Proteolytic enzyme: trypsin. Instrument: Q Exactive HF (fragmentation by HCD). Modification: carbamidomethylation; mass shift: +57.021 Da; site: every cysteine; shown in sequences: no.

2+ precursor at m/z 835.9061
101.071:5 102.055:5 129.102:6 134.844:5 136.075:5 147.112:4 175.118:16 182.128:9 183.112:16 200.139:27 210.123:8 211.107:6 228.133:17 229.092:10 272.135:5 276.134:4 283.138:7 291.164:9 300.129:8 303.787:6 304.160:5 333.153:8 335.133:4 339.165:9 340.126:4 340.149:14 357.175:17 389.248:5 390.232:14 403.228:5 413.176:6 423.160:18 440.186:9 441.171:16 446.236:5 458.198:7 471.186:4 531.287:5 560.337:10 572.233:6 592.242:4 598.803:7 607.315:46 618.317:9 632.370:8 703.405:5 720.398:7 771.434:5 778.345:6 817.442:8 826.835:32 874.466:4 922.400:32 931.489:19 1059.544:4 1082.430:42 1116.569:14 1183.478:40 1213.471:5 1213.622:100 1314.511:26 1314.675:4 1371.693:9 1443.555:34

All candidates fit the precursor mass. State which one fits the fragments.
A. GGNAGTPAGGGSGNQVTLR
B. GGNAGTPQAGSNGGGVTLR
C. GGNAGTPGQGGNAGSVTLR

GGNAGTPGQGGNAGSVTLR, listed as C. Match counts for b and y ions: 12 for A, 10 for B and 16 for C.

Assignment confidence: 90%
Fragment matches: 101.071 = Q immonium, 175.118 = y1, 229.092 = b3, 272.135 = a4, 283.138 = int. PGQ, 300.129 = b4, 340.126 = b5-17, 389.248 = y3, 440.186 = b6-18, 441.171 = b6-17, 458.198 = b6, 598.803 = y13-17^2, 607.315 = y13^2, 632.370 = y6, 703.405 = y7, 817.442 = y8, 874.466 = y9, 931.489 = y10, 1059.544 = y11, 1116.569 = y12, 1213.622 = y13, 1314.675 = y14, 1371.693 = y15